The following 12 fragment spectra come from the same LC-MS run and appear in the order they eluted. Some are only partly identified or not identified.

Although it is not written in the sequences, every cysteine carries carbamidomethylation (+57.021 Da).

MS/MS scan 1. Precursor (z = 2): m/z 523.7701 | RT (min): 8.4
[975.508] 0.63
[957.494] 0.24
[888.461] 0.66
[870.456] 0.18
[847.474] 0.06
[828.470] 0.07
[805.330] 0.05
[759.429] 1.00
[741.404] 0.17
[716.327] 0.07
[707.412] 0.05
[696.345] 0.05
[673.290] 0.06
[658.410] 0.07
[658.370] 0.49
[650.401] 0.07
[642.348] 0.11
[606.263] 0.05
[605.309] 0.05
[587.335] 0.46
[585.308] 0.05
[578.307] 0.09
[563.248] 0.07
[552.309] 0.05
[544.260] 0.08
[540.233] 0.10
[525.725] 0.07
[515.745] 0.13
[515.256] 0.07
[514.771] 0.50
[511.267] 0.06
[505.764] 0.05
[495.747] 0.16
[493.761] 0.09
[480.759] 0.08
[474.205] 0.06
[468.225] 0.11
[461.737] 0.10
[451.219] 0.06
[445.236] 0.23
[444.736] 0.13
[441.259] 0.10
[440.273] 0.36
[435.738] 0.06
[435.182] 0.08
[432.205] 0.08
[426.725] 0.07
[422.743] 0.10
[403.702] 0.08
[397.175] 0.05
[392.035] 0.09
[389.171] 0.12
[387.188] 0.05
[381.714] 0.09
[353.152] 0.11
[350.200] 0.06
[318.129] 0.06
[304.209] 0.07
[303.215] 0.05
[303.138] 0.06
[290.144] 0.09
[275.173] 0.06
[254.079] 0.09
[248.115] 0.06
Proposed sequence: ASETAFHKR
Confidence: 99%
Competing matches: none found
Fragment matches: y2 303.215, y3 440.273, y4 587.335, y5 658.370, y6 759.429, y7 888.461, y7++ 444.736, y8 975.508, b4 389.171, y6-H2O 741.404, y7-H2O 870.456, y7-H2O++ 435.738, y8-H2O 957.494, precursor-H2O++ 514.771, precursor-NH3++ 515.256, int(SET) 318.129

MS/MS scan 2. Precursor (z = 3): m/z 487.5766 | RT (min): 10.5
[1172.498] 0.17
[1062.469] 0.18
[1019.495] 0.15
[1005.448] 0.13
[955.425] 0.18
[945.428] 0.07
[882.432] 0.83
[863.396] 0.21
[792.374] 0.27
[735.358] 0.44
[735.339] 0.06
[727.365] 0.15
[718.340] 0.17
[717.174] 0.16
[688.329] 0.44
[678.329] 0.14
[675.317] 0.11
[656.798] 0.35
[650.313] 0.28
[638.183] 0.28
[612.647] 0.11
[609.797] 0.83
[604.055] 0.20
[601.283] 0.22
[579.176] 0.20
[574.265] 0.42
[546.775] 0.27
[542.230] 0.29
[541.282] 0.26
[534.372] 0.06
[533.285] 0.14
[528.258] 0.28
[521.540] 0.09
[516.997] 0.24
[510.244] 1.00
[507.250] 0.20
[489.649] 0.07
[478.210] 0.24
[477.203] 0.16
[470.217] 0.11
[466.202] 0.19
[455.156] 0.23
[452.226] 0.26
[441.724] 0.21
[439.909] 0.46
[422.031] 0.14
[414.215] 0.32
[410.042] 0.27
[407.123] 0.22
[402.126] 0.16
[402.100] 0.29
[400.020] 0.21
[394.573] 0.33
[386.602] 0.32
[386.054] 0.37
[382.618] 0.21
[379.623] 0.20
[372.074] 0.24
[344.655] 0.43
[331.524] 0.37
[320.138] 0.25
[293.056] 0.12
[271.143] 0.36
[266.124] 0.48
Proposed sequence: LEAGAHFGHQTHR
Confidence: 70%
Competing matches: something unlisted - 30%
Fragment matches: y4 541.282, y4++ 271.143, y6 735.358, y7 882.432, y7++ 441.724, y8 1019.495, y8++ 510.244, y11++ 609.797, y6-NH3 718.340, y11-NH3++ 601.283, int(GAH) 266.124

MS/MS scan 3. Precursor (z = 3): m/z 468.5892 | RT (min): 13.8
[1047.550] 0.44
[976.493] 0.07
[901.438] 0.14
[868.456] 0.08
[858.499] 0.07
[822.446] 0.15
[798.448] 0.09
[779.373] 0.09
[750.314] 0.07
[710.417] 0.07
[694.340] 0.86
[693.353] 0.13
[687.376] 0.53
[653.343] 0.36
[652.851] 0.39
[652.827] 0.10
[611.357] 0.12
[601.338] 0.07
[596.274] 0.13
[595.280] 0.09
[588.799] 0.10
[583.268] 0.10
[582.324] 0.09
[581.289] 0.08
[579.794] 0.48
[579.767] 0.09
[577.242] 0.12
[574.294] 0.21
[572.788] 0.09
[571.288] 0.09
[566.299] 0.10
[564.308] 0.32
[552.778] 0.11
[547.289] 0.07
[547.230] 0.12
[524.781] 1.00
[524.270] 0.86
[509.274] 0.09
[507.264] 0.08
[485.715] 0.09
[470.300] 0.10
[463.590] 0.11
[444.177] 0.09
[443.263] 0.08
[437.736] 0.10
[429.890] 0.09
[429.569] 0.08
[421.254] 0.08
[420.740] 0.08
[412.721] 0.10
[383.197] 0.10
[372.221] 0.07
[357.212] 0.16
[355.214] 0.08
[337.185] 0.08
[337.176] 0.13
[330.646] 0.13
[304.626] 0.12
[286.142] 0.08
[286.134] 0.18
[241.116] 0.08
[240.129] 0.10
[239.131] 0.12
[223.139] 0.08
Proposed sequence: VKEPQKVEW[Trp->Kynurenin]EK
Confidence: 85%
Competing matches: something unlisted - 15%
Fragment matches: y4 595.280, y5 694.340, y6 822.446, y8 1047.550, y8++ 524.270, y9++ 588.799, y10++ 652.851, b3 357.212, b5 582.324, b6 710.417, y9-H2O++ 579.794, b5-H2O 564.308, int(KVEW[Trp->Kynurenin]) 547.289

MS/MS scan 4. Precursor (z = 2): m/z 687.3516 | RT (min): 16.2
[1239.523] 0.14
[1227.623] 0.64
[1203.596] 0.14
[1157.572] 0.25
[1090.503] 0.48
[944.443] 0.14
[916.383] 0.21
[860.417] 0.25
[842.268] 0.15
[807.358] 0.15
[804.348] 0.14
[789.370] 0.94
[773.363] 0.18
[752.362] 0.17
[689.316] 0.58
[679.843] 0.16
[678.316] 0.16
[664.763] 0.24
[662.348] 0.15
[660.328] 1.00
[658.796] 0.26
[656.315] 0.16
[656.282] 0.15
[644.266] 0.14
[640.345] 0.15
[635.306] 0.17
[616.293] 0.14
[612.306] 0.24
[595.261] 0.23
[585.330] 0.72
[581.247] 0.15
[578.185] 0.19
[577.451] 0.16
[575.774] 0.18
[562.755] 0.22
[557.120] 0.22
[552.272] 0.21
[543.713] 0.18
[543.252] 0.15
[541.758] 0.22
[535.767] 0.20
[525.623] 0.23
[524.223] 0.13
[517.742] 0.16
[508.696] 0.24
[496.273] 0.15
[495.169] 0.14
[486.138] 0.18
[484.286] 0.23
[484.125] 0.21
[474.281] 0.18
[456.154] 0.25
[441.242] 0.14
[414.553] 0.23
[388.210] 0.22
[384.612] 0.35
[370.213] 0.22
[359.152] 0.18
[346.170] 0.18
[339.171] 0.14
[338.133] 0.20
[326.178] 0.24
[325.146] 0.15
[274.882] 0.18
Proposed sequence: AVITEAEGEKQAQ
Confidence: 99%
Competing matches: none found
Fragment matches: y3 346.170, y6 660.328, y7 789.370, y8 860.417, y10 1090.503, y11 1203.596, b6 585.330, b12 1227.623, b5-H2O 496.273

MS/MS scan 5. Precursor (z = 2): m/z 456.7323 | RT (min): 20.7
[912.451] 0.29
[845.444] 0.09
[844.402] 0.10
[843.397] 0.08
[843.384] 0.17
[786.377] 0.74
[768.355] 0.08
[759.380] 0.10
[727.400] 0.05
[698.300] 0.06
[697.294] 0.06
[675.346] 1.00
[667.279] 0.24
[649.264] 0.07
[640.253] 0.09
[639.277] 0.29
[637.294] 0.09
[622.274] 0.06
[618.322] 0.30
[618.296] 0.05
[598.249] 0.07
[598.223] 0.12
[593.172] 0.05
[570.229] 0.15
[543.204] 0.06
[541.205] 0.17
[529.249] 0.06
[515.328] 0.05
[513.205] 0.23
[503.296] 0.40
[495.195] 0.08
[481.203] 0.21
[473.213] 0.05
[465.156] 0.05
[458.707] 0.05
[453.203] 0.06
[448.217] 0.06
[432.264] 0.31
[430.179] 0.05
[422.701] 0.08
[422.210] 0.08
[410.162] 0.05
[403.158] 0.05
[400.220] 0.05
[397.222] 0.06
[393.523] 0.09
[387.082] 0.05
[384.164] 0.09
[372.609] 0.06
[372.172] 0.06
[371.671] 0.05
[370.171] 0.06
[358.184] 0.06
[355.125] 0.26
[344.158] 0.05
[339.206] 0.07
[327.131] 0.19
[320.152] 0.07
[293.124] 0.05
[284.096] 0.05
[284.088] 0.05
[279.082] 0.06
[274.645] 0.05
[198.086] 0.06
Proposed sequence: GPT[Dehydrated]GDAWVK
Confidence: 85%
Competing matches: something unlisted - 15%
Fragment matches: y3 432.264, y4 503.296, y5 618.322, y6 675.346, b5 410.162, b6 481.203, b7 667.279, b7-H2O 649.264, precursor-NH3++ 448.217, precursor 912.451, int(T[Dehydrated]GDA) 327.131

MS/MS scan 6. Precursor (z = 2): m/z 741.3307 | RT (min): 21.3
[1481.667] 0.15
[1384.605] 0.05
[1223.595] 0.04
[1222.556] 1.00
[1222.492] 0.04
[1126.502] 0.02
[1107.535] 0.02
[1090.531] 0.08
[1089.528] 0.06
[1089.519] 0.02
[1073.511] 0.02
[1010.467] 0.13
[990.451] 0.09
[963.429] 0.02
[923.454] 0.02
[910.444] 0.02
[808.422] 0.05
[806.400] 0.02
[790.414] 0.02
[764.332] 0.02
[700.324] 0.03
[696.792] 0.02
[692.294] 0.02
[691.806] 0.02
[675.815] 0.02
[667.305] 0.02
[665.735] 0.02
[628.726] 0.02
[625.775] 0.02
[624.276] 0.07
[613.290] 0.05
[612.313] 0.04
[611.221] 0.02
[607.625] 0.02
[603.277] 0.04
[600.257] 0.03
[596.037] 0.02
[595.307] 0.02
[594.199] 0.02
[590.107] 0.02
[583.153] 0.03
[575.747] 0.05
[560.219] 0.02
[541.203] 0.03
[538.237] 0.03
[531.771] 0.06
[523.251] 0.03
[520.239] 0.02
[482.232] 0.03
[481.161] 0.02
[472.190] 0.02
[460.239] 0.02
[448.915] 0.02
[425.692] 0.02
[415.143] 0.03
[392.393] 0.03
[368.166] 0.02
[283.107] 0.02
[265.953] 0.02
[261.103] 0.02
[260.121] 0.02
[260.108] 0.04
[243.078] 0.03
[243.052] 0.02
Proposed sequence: VCPDSN[Deamidated]GKYQVVD
Confidence: 99%
Competing matches: none found
Fragment matches: y4 460.239, y7 808.422, y8 923.454, y9 1010.467, y11 1222.556, y12++ 691.806, b2 260.108, b4 472.190, b10++ 575.747, y7-H2O 790.414, y11-NH3++ 603.277, b5-H2O 541.203, precursor 1481.667

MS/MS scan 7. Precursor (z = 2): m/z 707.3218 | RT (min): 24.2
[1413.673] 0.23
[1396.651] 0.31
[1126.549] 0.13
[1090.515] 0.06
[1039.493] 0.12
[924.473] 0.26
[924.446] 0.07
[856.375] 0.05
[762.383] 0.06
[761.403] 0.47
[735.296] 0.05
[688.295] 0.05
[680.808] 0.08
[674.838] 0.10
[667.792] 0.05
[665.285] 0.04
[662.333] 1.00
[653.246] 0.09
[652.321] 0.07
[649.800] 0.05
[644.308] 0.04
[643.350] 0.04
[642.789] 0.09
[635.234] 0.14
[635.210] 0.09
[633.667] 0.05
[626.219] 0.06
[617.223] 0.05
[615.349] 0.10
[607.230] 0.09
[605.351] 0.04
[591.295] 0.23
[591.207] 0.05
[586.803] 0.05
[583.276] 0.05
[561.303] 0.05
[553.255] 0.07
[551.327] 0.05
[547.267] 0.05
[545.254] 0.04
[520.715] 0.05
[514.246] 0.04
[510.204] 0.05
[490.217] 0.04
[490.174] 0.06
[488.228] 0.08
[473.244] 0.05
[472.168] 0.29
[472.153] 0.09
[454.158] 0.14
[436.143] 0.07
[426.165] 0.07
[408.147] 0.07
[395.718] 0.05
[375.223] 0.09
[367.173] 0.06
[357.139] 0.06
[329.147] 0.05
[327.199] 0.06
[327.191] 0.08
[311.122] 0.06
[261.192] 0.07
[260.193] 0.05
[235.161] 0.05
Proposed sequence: EGTSDYVATDDLK
Confidence: 99%
Competing matches: none found
Fragment matches: y2 260.193, y3 375.223, y5 591.295, y6 662.333, y7 761.403, y8 924.473, y9 1039.493, y12++ 642.789, b5 490.174, b6 653.246, b4-H2O 357.139, b5-H2O 472.168, b6-H2O 635.234

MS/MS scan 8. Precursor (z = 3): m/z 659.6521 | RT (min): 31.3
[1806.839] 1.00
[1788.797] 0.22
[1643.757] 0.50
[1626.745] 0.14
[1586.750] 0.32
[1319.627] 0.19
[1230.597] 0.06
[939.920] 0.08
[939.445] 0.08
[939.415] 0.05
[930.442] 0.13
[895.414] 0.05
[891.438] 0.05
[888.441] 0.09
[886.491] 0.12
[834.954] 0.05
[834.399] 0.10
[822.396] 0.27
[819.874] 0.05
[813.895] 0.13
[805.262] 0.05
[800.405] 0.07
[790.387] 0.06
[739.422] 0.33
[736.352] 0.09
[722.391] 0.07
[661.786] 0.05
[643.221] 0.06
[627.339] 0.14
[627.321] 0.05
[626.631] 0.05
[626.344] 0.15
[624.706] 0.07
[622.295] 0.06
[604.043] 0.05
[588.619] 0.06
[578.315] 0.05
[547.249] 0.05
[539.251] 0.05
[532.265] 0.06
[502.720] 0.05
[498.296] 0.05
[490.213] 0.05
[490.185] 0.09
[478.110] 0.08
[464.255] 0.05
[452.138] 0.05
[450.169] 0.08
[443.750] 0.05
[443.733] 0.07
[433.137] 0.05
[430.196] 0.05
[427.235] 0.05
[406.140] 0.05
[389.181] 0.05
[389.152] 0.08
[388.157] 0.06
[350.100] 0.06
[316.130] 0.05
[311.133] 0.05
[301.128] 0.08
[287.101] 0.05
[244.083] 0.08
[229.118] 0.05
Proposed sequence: VAYGDNQDEVFLGHSVAR
Confidence: 90%
Competing matches: none found
Fragment matches: y6 626.344, y7 739.422, y8 886.491, y8++ 443.750, y14 1586.750, y15++ 822.396, y16 1806.839, y17++ 939.445, y17+++ 626.631, y7-NH3 722.391, y15-NH3 1626.745, y16-NH3++ 895.414, y17-H2O++ 930.442, int(EV) 229.118, int(GDN) 287.101

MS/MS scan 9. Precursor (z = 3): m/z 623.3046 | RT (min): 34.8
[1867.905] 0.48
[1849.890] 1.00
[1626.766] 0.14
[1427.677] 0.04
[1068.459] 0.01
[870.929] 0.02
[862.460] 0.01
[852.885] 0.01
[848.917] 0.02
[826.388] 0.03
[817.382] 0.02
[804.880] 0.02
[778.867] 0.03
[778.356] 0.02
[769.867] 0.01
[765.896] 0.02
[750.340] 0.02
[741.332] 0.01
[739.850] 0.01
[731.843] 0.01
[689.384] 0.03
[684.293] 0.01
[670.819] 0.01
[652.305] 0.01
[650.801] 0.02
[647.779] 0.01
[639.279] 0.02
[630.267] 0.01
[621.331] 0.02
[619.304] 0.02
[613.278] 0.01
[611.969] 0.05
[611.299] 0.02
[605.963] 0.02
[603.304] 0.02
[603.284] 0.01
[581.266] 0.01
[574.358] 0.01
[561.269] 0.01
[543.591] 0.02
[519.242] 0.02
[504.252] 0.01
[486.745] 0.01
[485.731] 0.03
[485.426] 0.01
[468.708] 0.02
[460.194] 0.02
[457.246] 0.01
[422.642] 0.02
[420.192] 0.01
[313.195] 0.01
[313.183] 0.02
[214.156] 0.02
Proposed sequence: QIAGAALGTDGSVDAITAAK and a calcium ion in place of two protons (+37.947 Da), position not fixed by the fragments
Confidence: 40%
Competing matches: something unlisted - 60%
Fragment matches: y6 574.358, y8 826.388, y10++ 485.731, y15 1427.677, y17++ 778.356, y18 1626.766, b3 313.183, y11-NH3 1068.459, y13-H2O++ 613.278, y16-NH3++ 741.332, y17-NH3++ 769.867, y18-H2O++ 804.880, a2 214.156, precursor 1867.905

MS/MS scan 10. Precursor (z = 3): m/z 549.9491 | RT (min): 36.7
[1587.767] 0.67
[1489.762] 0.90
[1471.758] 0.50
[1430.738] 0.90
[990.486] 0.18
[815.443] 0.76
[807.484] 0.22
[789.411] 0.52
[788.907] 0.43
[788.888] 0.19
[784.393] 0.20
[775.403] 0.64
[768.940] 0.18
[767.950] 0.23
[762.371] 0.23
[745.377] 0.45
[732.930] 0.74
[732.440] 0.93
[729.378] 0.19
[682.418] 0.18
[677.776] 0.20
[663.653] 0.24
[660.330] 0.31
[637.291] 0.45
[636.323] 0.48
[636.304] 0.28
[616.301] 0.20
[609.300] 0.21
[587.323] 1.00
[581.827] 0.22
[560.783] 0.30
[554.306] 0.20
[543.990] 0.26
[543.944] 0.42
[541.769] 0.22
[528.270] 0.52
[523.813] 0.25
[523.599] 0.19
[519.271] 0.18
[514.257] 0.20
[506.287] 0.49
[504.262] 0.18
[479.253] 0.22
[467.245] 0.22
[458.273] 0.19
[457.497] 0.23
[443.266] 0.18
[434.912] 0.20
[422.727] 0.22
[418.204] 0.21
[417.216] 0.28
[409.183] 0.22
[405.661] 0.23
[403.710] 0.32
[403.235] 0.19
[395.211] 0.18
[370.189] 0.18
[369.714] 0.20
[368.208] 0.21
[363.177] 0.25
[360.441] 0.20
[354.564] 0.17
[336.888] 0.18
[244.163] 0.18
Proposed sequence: no confident match

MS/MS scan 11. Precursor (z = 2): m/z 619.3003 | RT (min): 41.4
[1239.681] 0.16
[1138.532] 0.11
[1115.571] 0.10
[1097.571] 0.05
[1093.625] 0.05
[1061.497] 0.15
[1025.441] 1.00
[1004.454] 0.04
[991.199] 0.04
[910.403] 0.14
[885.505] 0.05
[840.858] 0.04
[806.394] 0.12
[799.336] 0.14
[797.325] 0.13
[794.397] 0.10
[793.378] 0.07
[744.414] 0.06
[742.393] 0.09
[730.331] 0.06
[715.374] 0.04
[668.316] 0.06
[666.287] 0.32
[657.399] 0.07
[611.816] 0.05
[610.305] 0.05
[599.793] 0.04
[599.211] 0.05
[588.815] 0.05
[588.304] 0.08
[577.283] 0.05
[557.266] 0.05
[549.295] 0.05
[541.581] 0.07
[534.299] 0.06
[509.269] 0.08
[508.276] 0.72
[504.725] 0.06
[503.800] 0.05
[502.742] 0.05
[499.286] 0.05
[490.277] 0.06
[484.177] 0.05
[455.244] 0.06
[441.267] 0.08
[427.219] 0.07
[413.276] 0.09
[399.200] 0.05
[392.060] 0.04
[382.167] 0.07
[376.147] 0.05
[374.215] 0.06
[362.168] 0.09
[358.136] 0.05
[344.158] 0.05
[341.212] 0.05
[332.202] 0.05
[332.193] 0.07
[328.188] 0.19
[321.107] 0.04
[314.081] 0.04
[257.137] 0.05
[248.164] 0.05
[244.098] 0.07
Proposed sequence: VIDLM[Oxidation]CPYT[Dehydrated]K
Confidence: 45%
Competing matches: VID[Dehydrated]LM[Oxidation]CPYTK - 25%; something unlisted - 30%
The peaks do not settle the modification site.
Fragment matches (top candidate): y6 797.325, y7 910.403, y8 1025.441, y9 1138.532, b3 328.188, b4 441.267, b5 588.304, b6-H2O 730.331, a4 413.276, precursor-H2O++ 610.305, int(PYT[Dehydrated]) 344.158

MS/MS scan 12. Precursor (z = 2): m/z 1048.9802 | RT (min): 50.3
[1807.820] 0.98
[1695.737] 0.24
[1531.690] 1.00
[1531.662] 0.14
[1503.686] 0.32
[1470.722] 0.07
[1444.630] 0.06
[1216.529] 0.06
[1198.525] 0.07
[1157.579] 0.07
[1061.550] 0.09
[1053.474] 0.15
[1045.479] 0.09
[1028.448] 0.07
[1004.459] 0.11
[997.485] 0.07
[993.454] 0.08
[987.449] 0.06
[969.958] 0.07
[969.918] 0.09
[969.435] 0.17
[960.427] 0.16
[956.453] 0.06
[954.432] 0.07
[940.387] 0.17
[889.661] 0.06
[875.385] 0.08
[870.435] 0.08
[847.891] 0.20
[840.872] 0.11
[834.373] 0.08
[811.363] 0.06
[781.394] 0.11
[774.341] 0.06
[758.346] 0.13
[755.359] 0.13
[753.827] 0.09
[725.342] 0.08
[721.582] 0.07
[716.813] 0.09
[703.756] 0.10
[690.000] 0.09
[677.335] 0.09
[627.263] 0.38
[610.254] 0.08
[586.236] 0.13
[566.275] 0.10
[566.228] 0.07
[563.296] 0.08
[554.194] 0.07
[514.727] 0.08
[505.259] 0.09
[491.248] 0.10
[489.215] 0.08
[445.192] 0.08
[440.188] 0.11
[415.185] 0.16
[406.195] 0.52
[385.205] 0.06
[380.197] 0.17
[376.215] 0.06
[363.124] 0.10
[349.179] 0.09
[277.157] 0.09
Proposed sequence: TSPEPDPSELYTDVYLEAA
Confidence: 90%
Competing matches: none found
Fragment matches: y5 566.275, y10 1157.579, y13 1470.722, b4 415.185, b6 627.263, b8 811.363, b9 940.387, b10 1053.474, b11 1216.529, b14 1531.690, b16 1807.820, y4-H2O 385.205, b11-H2O 1198.525, a14 1503.686, int(ELY) 406.195, int(DVYL) 491.248

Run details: Taxon: Caulobacter vibrioides NA1000. The sample: strain: NA1000; medium: PYE. Digestion: trypsin. Data were collected on timsTOF Pro.